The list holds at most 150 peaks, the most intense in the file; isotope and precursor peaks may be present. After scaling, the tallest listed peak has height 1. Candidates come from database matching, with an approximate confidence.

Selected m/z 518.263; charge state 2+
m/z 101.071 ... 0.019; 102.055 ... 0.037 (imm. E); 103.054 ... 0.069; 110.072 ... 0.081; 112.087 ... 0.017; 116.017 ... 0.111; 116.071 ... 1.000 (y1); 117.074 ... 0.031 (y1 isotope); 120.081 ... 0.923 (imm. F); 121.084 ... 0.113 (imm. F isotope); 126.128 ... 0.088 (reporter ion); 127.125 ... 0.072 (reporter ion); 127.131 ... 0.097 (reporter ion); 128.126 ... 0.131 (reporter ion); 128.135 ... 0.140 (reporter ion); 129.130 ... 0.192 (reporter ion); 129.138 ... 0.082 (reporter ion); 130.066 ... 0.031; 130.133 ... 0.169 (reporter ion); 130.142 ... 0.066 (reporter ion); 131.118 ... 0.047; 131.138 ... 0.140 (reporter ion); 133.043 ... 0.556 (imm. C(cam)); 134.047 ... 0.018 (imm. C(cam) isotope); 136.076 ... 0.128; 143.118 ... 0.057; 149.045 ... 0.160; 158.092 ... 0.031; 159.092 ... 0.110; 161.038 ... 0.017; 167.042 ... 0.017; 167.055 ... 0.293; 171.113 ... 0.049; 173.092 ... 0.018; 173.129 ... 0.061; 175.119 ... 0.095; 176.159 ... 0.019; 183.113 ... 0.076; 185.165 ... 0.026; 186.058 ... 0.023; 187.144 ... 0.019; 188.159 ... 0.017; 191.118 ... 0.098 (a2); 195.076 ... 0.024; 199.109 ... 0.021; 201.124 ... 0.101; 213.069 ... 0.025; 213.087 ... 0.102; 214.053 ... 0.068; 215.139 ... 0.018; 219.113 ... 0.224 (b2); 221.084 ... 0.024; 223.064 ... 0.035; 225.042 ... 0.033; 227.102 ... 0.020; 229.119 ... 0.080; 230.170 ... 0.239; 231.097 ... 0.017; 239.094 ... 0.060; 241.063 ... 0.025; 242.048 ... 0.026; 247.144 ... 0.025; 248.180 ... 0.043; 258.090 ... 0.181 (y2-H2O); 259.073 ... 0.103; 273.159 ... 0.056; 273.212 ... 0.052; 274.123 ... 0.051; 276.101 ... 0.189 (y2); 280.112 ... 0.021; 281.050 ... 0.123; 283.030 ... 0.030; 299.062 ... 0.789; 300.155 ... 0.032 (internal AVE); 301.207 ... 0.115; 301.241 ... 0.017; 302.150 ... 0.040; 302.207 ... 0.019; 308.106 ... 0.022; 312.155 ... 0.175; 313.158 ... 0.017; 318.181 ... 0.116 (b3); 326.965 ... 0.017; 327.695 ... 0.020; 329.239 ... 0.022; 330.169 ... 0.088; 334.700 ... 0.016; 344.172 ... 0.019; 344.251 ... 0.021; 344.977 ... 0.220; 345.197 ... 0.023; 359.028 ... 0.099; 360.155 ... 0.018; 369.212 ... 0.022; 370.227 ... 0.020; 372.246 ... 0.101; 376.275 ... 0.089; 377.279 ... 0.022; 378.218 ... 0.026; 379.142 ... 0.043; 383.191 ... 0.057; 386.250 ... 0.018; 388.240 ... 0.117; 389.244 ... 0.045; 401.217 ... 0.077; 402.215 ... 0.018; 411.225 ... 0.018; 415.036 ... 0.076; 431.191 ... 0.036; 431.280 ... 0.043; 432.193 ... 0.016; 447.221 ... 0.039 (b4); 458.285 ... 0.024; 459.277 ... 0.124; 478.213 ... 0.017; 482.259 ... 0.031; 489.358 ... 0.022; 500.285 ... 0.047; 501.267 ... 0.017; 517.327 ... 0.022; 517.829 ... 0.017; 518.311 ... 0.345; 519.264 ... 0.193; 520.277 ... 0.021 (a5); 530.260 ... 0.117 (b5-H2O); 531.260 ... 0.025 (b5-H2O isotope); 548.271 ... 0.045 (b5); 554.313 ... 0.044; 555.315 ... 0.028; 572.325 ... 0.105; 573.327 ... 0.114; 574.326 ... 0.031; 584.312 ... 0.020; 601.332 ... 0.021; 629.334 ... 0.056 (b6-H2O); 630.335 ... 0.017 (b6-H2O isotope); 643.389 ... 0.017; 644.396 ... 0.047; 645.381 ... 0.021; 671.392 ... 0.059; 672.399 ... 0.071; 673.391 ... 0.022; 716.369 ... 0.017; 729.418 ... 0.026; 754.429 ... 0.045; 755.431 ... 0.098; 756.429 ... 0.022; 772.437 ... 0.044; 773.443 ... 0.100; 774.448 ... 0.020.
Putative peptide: FAVETVIC[Carbamidomethyl]P
Probability correct: 99%
Elemental formula: C47H74N10O14S
Calculated mass: 1034.5107 Da
Matched intensity: 40%
Bond coverage: 6 of 8
Neutral mass: 1034.511 Da
Order taken from the database: F1-A2, V6-I7

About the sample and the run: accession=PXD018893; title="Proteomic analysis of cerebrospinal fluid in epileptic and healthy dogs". Source species: Canis lupus familiaris. Sample details: material: cerebrospinal fluid. Digestion was done with trypsin. The instrument used was Q Exactive Plus.